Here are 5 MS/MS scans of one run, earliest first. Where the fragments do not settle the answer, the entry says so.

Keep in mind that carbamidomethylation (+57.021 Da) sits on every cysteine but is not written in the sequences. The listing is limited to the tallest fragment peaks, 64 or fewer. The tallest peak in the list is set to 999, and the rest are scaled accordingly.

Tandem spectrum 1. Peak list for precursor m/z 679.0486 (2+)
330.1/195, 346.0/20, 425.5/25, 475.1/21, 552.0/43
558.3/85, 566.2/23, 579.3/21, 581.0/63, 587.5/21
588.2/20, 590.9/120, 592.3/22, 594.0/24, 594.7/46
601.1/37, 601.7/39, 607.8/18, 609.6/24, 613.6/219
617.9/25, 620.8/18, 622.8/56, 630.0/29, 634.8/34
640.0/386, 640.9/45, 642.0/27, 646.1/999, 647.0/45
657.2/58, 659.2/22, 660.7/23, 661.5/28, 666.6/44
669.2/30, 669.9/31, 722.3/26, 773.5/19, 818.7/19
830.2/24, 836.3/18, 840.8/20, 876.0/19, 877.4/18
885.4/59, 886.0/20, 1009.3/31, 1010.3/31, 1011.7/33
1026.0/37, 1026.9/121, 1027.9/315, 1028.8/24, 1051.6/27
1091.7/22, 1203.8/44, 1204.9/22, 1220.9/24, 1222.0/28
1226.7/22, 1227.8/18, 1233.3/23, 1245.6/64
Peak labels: nothing assigned
Leading candidate: no peptide assigned
Neutral mass: 1356.083 Da

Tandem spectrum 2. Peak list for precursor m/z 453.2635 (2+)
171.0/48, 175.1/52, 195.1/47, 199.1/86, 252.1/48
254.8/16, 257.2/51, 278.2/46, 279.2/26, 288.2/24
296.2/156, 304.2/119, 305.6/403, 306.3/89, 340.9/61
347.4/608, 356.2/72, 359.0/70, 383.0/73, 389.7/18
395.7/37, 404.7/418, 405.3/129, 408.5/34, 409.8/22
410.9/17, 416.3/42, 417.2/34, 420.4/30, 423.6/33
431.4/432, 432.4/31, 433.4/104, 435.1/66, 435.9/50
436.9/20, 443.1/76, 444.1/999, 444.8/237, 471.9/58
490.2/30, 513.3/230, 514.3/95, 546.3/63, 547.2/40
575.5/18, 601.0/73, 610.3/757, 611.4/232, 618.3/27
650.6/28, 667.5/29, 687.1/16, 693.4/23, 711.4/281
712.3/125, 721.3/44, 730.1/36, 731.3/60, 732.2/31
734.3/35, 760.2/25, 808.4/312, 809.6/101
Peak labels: nothing assigned
Leading candidate: no reliable match
Neutral mass: 904.512 Da

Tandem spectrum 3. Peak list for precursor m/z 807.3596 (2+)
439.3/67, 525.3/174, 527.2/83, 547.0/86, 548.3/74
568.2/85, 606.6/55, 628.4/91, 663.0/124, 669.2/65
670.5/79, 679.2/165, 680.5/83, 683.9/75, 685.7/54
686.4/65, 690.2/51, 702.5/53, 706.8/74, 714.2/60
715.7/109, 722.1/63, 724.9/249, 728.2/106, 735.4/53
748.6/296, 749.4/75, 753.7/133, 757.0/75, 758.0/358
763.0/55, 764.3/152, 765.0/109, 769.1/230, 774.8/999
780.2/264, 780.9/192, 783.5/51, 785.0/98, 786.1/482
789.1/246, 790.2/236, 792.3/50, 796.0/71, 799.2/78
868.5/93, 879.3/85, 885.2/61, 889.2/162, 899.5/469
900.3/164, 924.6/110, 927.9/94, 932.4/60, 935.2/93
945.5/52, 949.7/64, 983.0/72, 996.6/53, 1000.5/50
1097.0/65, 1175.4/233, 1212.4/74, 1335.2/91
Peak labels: nothing assigned
Leading candidate: no reliable match
Neutral mass: 1612.705 Da

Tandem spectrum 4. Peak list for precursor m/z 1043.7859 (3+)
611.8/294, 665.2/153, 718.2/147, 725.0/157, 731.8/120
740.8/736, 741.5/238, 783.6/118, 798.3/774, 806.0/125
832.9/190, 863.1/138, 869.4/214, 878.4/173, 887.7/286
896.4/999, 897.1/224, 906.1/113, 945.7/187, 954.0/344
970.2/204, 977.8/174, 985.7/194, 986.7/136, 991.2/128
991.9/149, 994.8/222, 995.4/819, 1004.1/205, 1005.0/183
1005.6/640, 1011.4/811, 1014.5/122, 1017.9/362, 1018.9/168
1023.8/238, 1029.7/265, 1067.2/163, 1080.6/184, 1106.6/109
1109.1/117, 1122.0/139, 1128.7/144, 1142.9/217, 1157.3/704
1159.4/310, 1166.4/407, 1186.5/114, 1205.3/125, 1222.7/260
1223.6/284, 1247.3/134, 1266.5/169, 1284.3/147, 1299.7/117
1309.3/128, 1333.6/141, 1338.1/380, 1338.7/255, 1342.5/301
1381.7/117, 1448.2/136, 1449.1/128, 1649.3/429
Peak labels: 798.3 y6 | 869.4 y7 +A | 740.8 y13^2 | 896.4 y16^2 +PDV | 954.0 y17^2 +D | 1017.9 y18^2 +Q | 1649.3 b15 | 1080.6 b20^2 | 1166.4 b22^2 +TA | 1266.5 y11-H2O | 1205.3 b11-H2O | 1122.0 b21-H2O^2 | 1157.3 b22-H2O^2 | 1067.2 y19^2 or a10 | 1011.4 precursor-H3PO4^3
Leading candidate: S[+79.9663]PVDESGDEVQDPDVPVENATAPFFEMK
Estimated confidence: likely, 70%
Could also be: SPVDES[+79.9663]GDEVQDPDVPVENATAPFFEMK, long shot, 20%
These differ only in where the modification sits.
Neutral mass: 3128.336 Da

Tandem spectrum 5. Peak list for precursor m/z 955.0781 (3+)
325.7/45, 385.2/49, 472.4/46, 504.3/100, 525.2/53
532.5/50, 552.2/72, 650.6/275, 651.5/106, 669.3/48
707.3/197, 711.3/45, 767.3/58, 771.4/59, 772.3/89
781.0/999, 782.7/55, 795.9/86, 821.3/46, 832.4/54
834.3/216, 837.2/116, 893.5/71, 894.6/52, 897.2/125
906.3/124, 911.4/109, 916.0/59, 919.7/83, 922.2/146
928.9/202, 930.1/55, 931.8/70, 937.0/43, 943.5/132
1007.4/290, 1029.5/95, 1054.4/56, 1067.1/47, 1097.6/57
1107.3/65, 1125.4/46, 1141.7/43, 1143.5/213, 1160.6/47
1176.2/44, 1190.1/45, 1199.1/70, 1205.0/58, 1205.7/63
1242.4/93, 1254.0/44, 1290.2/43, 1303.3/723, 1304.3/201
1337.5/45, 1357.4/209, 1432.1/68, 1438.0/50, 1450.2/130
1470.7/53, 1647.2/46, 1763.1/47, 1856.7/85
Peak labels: 385.2 y3 +LPR | 325.7 y6^2 +PPA | 707.3 y13^2 | 781.0 y14^2 +F | 837.2 y15^2 +I | 1190.1 b10 | 1303.3 b11 +I | 1450.2 b12 +F | 772.3 y14-NH3^2 or y14-H2O^2 | 922.2 precursor-H3PO4^3 | 1304.3 b11 13C
Leading candidate: TS[+79.9663]FDQDSDVDIFPSDFTSEPPALPR
Estimated confidence: long shot, 35%
Could also be: TSFDQDS[+79.9663]DVDIFPSDFTSEPPALPR, long shot, 25%; T[+79.9663]SFDQDSDVDIFPSDFTSEPPALPR, long shot, 15%
These differ only in where the modification sits.
Neutral mass: 2862.212 Da

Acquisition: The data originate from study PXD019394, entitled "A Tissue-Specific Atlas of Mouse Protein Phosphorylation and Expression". Sample species: Mus musculus. Recorded for this sample: run type: fraction series; material: testis; extract: phosphopeptides, SCX-IMAC enrichment; fraction: 3. Peptides were generated by digestion with trypsin. Instrument: LTQ Orbitrap, CID. Expect fragment mass errors of up to 0.5 m/z.